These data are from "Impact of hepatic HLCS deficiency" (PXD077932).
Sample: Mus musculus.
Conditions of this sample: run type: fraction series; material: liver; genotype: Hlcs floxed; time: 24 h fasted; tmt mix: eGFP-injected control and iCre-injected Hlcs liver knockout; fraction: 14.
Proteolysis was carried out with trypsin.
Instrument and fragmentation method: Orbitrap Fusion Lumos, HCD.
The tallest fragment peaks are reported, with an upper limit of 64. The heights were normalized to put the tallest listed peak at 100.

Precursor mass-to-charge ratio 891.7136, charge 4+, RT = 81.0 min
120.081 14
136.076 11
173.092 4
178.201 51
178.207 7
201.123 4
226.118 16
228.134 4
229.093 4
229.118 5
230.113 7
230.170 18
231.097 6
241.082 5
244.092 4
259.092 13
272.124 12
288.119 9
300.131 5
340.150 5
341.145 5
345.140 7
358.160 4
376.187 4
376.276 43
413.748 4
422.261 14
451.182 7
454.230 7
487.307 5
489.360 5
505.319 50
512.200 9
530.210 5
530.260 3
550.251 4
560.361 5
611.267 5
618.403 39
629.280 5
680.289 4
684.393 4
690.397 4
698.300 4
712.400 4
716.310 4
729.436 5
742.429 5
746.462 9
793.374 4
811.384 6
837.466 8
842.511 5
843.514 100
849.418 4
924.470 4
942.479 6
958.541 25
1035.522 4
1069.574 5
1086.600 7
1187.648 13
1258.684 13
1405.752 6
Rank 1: EEVGDVSILVNNAGVVYTADLFATQDPQIEK[TMT6plex]
Reliability: 0.99
PTMs: a TMT 6/10/11-plex tag on K31; Elemental formula: C155[13C]4H252N37[15N]O54; Mass error: +0.2 ppm; Share of listed intensity explained: 82%; Cleavages seen: 16 of 30; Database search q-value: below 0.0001; Source protein: Estradiol 17-beta-dehydrogenase 11 (Hsd17b11, Q9EQ06); Precursor neutral mass: 3562.825 Da
Annotation: 120.081 is immonium F | 136.076 is immonium Y | 173.092 is int. TA | 201.123 is int. SI | 226.118 is int. PQ | 228.134 is int. AGV | 229.093 is int. NN | 229.118 is int. EV | 230.113 is int. TQ | 230.170 is intact tag | 231.097 is a2 | 241.082 is b2-H2O | 244.092 is int. QD | 259.092 is b2 | 272.124 is int. VGD | 288.119 is int. TAD | 300.131 is int. NNA | 340.150 is b3-H2O | 341.145 is int. QDP | 345.140 is int. TQD | 358.160 is b3 | 376.187 is int. DLF | 376.276 is y1 | 413.748 is y5-NH3++ | 422.261 is y5++ | 451.182 is int. YTAD | 454.230 is int. DPQI | 487.307 is y2-H2O | 505.319 is y2 | 512.200 is b5-H2O | 530.210 is b5 | 611.267 is b6-H2O | 618.403 is y3 | 629.280 is b6 | 698.300 is b7-H2O | 716.310 is b7 | 729.436 is y4-NH3 | 746.462 is y4 | 811.384 is b8-H2O | 843.514 is y5 | 924.470 is b9-H2O | 942.479 is b9 | 958.541 is y6 | 1069.574 is y7-NH3 | 1086.600 is y7 | 1187.648 is y8 | 1258.684 is y9 | 1405.752 is y10